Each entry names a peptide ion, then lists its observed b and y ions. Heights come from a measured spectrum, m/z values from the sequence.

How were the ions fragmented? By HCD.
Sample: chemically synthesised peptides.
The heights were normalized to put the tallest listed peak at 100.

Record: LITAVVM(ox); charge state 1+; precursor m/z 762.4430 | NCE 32
• 166.053|66 "y1"
• 227.175|37 "b2"
• 265.122|100 "y2"
• 328.223|37 "b3"
• 364.190|25 "y3"
• 399.260|60 "b4"
• 435.227|9 "y4"
• 498.329|47 "b5"
• 536.275|12 "y5"

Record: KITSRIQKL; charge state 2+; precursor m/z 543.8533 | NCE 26
• 132.102|6 "y1"
• 242.186|12 "b2"
• 260.197|18 "y2"
• 478.306|71 "b8²⁺"
• 479.806|18 "y8²⁺"
• 744.473|6 "y6"
• 827.510|24 "b7"
• 845.520|100 "y7"
• 958.604|47 "y8"

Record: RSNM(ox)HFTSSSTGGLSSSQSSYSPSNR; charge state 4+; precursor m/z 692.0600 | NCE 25
• 237.127|11 "y4²⁺"
• 280.643|6 "y5²⁺"
• 362.175|6 "y6²⁺"
• 376.194|8 "y3"
• 395.177|6 "b6²⁺"
• 445.701|6 "b7²⁺"
• 449.207|6 "y8²⁺"
• 456.198|3 "b13³⁺"
• 473.247|67 "y4"
• 493.893|17 "b14³⁺"
• 513.236|8 "y9²⁺"
• 522.904|19 "b15³⁺"
• 532.733|3 "b9²⁺"
• 556.752|8 "y10²⁺"
• 560.279|89 "y5"
• 576.249|6 "b10²⁺"
• 580.925|6 "b17³⁺"
• 623.611|6 "b18³⁺"
• 626.772|11 "b11²⁺"
• 643.784|3 "y12²⁺"
• 652.622|36 "b19³⁺"
• 655.283|6 "b12²⁺"
• 683.794|100 "b13²⁺"
• 723.342|67 "y6"
• 740.336|61 "b14²⁺"
• 764.998|6 "b22³⁺"
• 783.852|42 "b15²⁺"
• 810.374|58 "y7"
• 827.368|22 "b16²⁺"
• 870.377|3 "y25³⁺"
• 870.884|17 "b17²⁺"
• 897.406|72 "y8"
• 934.913|14 "b18²⁺"
• 978.429|6 "b19²⁺"
• 988.943|6 "y20²⁺"
• 1021.945|8 "b20²⁺"
• 1025.465|14 "y9"
• 1103.477|3 "b21²⁺"
• 1112.497|6 "y10"
• 1199.529|6 "y11"

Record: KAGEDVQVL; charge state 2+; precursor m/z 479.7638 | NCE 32
• 132.102|46 "y1"
• 200.139|3 "b2"
• 231.170|31 "y2"
• 257.161|2 "b3"
• 300.653|5 "b6²⁺"
• 364.682|5 "b7²⁺"
• 386.203|5 "b4"
• 501.230|52 "b5"
• 600.299|69 "b6"
• 728.357|100 "b7"
• 827.426|24 "b8"

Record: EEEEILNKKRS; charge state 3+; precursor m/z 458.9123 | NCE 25
• 106.050|3 "y1"
• 259.092|15 "b2"
• 259.674|2 "y4²⁺"
• 262.151|2 "y2"
• 316.696|15 "y5²⁺"
• 373.238|54 "y6²⁺"
• 390.246|4 "y3"
• 429.780|63 "y7²⁺"
• 494.301|65 "y8²⁺"
• 558.822|100 "y9²⁺"
• 623.344|9 "y10²⁺"
• 632.384|3 "y5"
• 745.468|2 "y6"

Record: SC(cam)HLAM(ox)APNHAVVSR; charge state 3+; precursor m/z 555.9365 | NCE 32
• 175.119|17 "y1"
• 248.070|16 "b2"
• 262.151|13 "y2"
• 334.696|37 "y6²⁺"
• 361.219|20 "y3"
• 385.129|63 "b3"
• 440.243|56 "y8²⁺"
• 460.288|54 "y4"
• 475.762|32 "y9²⁺"
• 498.213|32 "b4"
• 531.325|81 "y5"
• 549.280|29 "y10²⁺"
• 568.242|15 "b10²⁺"
• 569.250|13 "b5"
• 584.798|100 "y11²⁺"
• 603.761|7 "b11²⁺"
• 641.340|62 "y12²⁺"
• 668.384|30 "y6"
• 709.870|56 "y13²⁺"
• 782.427|12 "y7"
• 787.323|13 "b7"
• 879.480|57 "y8"
• 950.517|17 "y9"
• 998.418|11 "b9"
• 1097.552|7 "y10"
• 1168.589|11 "y11"

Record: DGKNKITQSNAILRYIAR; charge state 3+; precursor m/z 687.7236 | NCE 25
• 175.119|17 "y1"
• 301.151|12 "b3"
• 415.194|17 "b4"
• 543.289|12 "b5"
• 588.846|4 "y10²⁺"
• 652.875|12 "y11²⁺"
• 656.373|17 "b6"
• 703.399|100 "y12²⁺"
• 759.941|88 "y13²⁺"
• 823.989|50 "y14²⁺"
• 881.010|75 "y15²⁺"
• 944.026|4 "b17²⁺"

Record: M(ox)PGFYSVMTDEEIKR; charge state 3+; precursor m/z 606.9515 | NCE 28
• 175.119|35 "y1"
• 245.095|27 "b2"
• 302.117|8 "b3"
• 303.214|11 "y2"
• 337.695|19 "y5²⁺"
• 395.209|14 "y6²⁺"
• 416.298|13 "y3"
• 445.733|33 "y7²⁺"
• 449.185|11 "b4"
• 511.253|52 "y8²⁺"
• 545.341|21 "y4"
• 560.787|29 "y9²⁺"
• 604.303|95 "y10²⁺"
• 612.249|7 "b5"
• 674.383|37 "y5"
• 685.835|59 "y11²⁺"
• 699.281|20 "b6"
• 759.369|19 "y12²⁺"
• 787.880|92 "y13²⁺"
• 789.410|67 "y6"
• 798.349|35 "b7"
• 836.406|76 "y14²⁺"
• 890.458|100 "y7"
• 929.390|9 "b8"
• 1021.498|59 "y8"
• 1120.567|12 "y9"
• 1207.599|12 "y10"

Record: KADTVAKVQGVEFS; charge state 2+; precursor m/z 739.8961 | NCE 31
• 106.050|16 "y1"
• 200.139|32 "b2"
• 253.118|63 "y2"
• 315.166|53 "b3"
• 382.161|11 "y3"
• 416.214|18 "b4"
• 471.274|8 "b9²⁺"
• 499.785|11 "b10²⁺"
• 515.282|63 "b5"
• 549.319|26 "b11²⁺"
• 586.320|76 "b6"
• 613.841|100 "b12²⁺"
• 666.309|13 "y6"
• 687.375|61 "b13²⁺"
• 714.414|32 "b7"
• 765.378|11 "y7"
• 813.483|34 "b8"
• 893.473|26 "y8"
• 941.541|37 "b9"
• 964.510|42 "y9"
• 998.563|11 "b10"
• 1063.578|16 "y10"
• 1097.631|45 "b11"
• 1164.626|18 "y11"
• 1226.674|37 "b12"
• 1279.653|26 "y12"
• 1350.690|18 "y13"

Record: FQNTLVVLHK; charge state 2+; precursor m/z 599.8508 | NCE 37
• 147.113|15 "y1"
• 276.134|74 "b2"
• 284.172|100 "y2"
• 390.177|8 "b3"
• 397.256|49 "y3"
• 491.225|4 "b4"
• 496.324|43 "y4"
• 595.393|35 "y5"
• 604.309|1 "b5"
• 708.477|18 "y6"
• 809.524|15 "y7"
• 923.567|32 "y8"
• 1051.626|1 "y9"